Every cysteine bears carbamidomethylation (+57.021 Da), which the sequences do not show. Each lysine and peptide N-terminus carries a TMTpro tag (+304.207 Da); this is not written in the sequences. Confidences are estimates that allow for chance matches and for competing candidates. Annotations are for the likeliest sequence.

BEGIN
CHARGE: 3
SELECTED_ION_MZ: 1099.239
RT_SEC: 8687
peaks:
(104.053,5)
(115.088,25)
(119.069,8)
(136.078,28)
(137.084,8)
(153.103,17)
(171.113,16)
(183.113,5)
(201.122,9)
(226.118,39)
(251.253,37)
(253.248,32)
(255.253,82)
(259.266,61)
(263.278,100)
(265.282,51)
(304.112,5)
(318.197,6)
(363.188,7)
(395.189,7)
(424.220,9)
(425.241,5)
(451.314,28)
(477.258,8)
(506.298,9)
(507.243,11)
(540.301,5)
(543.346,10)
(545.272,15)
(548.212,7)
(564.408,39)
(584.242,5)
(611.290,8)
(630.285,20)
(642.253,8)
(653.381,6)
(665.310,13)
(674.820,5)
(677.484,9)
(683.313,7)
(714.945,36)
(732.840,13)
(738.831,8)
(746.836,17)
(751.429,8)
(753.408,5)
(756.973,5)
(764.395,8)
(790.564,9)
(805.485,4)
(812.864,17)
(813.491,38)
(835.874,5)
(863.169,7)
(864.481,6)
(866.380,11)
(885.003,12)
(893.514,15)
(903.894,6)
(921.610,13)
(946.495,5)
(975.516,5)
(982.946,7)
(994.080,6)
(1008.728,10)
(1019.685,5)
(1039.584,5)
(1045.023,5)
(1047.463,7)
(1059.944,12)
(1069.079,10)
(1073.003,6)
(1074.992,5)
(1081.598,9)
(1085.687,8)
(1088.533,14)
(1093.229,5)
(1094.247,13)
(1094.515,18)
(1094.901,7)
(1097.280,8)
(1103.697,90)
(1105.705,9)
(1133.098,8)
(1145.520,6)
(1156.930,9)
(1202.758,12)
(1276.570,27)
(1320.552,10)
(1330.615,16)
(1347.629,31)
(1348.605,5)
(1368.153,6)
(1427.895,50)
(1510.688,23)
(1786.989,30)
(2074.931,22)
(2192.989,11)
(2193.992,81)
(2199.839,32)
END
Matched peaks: immonium M 104.053, immonium Y 136.078, PTPQ internal 424.220, y1 451.314, b2 477.258, PTDLL internal 540.301, y7-H2O++ 543.346, y2 564.408, PTDLLL internal 653.381, y3 677.484, y4 790.564, y12++ 813.491, y13-NH3++ 885.003, y13++ 893.514, y7-H2O 1085.687, b9 1088.533, prec-H2O+++ 1093.229, y7 1103.697, y18++ 1133.098, y8 1202.758, b11 1276.570, b12-NH3 1330.615, b12 1347.629, y10 1427.895, b13 1510.688, b19 2192.989
Call: GDQGPNTGGMGAYCPTPQVPTDLLLK 99%
Modifications: only the fixed ones
Bond coverage: 14 of 25
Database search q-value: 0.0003
Precursor neutral mass: 3294.695 Da
Order not fixed by the main ion series: G1-D2, Q3-G8, M10-G11, P15-T16, P17-Q18, P20-D22

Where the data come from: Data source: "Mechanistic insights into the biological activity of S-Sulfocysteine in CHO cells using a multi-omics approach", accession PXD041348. The sample under study is from Cricetulus griseus. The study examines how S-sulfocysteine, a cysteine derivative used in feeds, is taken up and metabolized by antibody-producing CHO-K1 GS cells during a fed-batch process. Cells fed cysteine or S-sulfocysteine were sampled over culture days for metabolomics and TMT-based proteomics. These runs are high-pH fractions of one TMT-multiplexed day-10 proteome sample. Sample conditions: run type: fraction series; strain: CHO-K1 GS; material: cells; extract: tryptic peptides, high pH reversed-phase fraction; fraction: fraction 3. Digestion was done with trypsin. Which instrument? timsTOF Pro.